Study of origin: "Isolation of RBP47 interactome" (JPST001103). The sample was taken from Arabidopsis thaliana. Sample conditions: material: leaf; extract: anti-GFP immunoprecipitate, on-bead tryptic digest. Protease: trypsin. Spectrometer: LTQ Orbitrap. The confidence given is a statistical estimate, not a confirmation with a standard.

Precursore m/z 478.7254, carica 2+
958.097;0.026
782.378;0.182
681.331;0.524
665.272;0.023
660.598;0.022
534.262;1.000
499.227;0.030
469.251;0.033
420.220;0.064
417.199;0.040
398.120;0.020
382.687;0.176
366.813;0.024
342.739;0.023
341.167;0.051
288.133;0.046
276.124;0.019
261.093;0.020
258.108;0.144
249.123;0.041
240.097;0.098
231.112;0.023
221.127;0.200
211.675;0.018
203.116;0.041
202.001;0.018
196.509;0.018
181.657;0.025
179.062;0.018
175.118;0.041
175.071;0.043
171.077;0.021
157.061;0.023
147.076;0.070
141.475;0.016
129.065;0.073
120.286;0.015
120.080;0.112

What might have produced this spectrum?
1) SSTFGGGSTR 0.99

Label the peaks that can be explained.
120.080 (imm(F)); 147.076 (a2); 157.061 (b2-H2O); 175.071 (b2); 175.118 (y1); 221.127 (internal TF-CO); 231.112 (internal TF-H2O); 249.123 (internal TF); 258.108 (b3-H2O); 276.124 (b3); 341.167 (y7++); 382.687 (y8-H2O++); 420.220 (y4); 534.262 (y6); 681.331 (y7); 782.378 (y8)

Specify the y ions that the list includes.
y1, y4, y6, y7 and y8.

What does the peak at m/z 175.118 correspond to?
m/z 175.118, ion y1, the last residue (R), charge 1+.

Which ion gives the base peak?
The ion y6 gives the peak at m/z 534.262; it corresponds to the last 6 residues (GGGSTR), charge 1+.

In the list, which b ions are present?
b2 and b3.